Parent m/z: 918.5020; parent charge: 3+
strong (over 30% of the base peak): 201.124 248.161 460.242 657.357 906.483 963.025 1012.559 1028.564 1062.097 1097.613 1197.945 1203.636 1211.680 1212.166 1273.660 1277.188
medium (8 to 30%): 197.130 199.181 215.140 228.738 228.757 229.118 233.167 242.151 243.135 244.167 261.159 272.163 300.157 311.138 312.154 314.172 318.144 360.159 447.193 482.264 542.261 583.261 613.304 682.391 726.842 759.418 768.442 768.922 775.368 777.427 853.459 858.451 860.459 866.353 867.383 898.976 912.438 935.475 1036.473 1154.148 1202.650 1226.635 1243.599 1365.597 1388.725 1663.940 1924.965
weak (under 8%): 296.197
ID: TVMDLAVVLFETATLRSGYLLPDTK
Confidence: probable
Modifications: none; Molecular formula: C125H205N29O38S; Theoretical neutral mass: 2752.4721 Da; Error: +4.4 ppm; Cleavages seen: 9 of 24; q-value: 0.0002; Species: Mus musculus; Precursor neutral mass: 2752.484 Da; Stretches of unproven order: T1-V2, M3-D4, L9-A13, T14-L21, P22-D23, T24-K25
Annotation: 460.242 [y4], 1012.559 [y18++], 201.124 [b2], 1097.613 [y20++], 1062.097 [y19++], 248.161 [y2], 963.025 [y17++], 1277.188 [y23++], 613.304 [b6-H2O], 1154.148 [y21++], 300.157 [int. DLA], 197.130 [int. TL-H2O], 360.159 [int. MDL], 542.261 [b5-H2O], 233.167 [int. LF-CO], 759.418 [y14-H2O++], 215.140 [int. TL], 261.159 [int. LF], 447.193 [b4], 229.118 [int. DL], 682.391 [y12++]

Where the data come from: The origin of the sample is Mus musculus. Recorded for this sample: material: primary hepatocytes; genotype: liver-specific Cluh knockout. The digesting enzyme was trypsin. The peptide ions were fragmented by HCD; the mass spectrometer was Q Exactive.